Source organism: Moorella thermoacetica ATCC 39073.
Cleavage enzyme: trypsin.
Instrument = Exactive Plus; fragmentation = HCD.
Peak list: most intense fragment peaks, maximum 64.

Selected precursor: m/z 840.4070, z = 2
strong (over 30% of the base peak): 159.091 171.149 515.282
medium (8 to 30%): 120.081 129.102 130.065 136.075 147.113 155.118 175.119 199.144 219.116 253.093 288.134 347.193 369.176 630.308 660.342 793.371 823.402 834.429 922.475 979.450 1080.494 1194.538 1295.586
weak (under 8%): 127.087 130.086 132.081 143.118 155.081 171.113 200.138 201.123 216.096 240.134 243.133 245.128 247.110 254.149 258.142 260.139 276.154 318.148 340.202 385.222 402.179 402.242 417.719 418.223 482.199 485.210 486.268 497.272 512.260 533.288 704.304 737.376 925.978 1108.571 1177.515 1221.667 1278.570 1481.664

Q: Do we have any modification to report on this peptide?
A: No modifications to list.

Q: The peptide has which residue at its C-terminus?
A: It is lysine (K).

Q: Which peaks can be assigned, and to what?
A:
m/z 515.282: y5
m/z 159.091: Imm-W
m/z 171.149: a2
m/z 793.371: y7
m/z 979.450: y8
m/z 129.102: y1-H2O
m/z 1295.586: y11
m/z 136.075: Imm-Y
m/z 1194.538: y10
m/z 630.308: y6
m/z 199.144: b2
m/z 1080.494: y9
m/z 288.134: internal-WT
m/z 147.113: y1
m/z 347.193: y3
m/z 369.176: internal-PAAE
m/z 1481.664: y12
m/z 216.096: internal-TN
m/z 240.134: internal-PAA
m/z 260.139: internal-WT-CO
m/z 130.086: y1-NH3
m/z 385.222: b3
m/z 258.142: y2-H2O
m/z 418.223: y4
m/z 1177.515: y10-NH3
m/z 276.154: y2
m/z 402.179: internal-WTN
m/z 486.268: b4
m/z 497.272: y5-H2O
m/z 1278.570: y11-NH3

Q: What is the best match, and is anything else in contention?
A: VVWTNTWYDPAAEK
ID confidence: 99%
Other contenders: nothing close

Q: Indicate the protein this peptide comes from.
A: Nucleoside-binding protein (Moth_1953, Q2RH38), residues 201 to 214 (other genes whose proteins hold it: 3).

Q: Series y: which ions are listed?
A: y1, y2, y3, y4, y5, y6, y7, y8, y9, y10, y11 and y12.